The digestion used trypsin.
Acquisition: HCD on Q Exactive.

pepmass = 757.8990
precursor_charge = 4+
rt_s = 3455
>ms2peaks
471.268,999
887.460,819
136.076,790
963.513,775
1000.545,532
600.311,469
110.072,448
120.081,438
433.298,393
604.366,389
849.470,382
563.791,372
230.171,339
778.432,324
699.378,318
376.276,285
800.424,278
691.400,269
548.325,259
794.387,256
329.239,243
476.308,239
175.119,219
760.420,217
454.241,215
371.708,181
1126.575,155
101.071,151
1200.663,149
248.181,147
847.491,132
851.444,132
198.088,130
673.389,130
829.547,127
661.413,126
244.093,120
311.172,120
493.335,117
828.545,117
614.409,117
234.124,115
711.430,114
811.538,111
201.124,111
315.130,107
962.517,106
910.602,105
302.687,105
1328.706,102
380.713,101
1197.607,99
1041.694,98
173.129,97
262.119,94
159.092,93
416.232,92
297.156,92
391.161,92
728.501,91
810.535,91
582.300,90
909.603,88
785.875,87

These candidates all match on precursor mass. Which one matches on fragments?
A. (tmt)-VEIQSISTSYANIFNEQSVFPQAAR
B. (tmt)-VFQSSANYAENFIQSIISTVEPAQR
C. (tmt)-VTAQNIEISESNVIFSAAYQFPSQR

Answer: B
Per candidate, the matched b and y ions number 2 for A, 17 for B and 2 for C.

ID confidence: 99%
Peak annotations:
101.071 → imm Q
120.081 → imm F
136.076 → imm Y
173.129 → internal SI-28
175.119 → y(1)
201.124 → internal SI
230.171 → whole tag
234.124 → internal NF-28
244.093 → internal EN
262.119 → internal NF
297.156 → internal PAQ
315.130 → internal AEN
329.239 → b(1)
391.161 → internal ENF
454.241 → y(4)-17
471.268 → y(4)
476.308 → b(2)
582.300 → y(5)-18
600.311 → y(5)
604.366 → b(3)
673.389 → b(4)-18
691.400 → b(4)
699.378 → y(6)
760.420 → b(5)-18
778.432 → b(5)
800.424 → y(7)
849.470 → b(6)
887.460 → y(8)
963.513 → b(7)
1000.545 → y(9)
1126.575 → b(8)
1197.607 → b(9)
1200.663 → y(11)